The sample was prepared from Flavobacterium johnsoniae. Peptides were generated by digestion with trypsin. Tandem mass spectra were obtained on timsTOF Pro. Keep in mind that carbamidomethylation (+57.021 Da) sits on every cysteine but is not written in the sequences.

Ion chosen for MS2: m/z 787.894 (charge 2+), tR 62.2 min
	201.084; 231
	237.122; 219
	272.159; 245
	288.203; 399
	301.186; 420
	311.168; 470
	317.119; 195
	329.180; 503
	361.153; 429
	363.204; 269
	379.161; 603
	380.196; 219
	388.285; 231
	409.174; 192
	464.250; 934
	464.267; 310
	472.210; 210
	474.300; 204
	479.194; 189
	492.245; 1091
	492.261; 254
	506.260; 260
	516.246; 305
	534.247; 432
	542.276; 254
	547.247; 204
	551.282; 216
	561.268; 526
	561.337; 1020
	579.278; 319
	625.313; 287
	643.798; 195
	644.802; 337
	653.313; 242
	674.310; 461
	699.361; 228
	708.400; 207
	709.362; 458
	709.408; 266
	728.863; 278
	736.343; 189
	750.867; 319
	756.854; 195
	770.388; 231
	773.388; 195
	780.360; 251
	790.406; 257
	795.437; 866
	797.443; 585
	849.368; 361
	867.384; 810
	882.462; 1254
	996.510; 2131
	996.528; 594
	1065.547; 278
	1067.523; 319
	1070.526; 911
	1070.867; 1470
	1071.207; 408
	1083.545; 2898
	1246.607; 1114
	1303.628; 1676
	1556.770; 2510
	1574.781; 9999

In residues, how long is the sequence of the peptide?
It has 15 residues.

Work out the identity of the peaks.
ion	m/z
b3	272.16
y2	288.20
a4	301.19
b4-H2O	311.17
b4	329.18
internal SSFS	409.17
a5	464.25
y4	474.30
b5	492.25
y10^2	542.28
a6	551.28
b6-H2O	561.27
y5	561.34
b6	579.28
y12-NH3^2	643.80
y6	708.40
y14-NH3^2	728.86
b8	780.36
y7	795.44
b9-H2O	849.37
b9	867.38
y8	882.46
y9	996.51
y10	1083.55
y11	1246.61
y12	1303.63
prec	1574.78

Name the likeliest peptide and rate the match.
TGIGYSNSSFSSVLR
Probability: 99%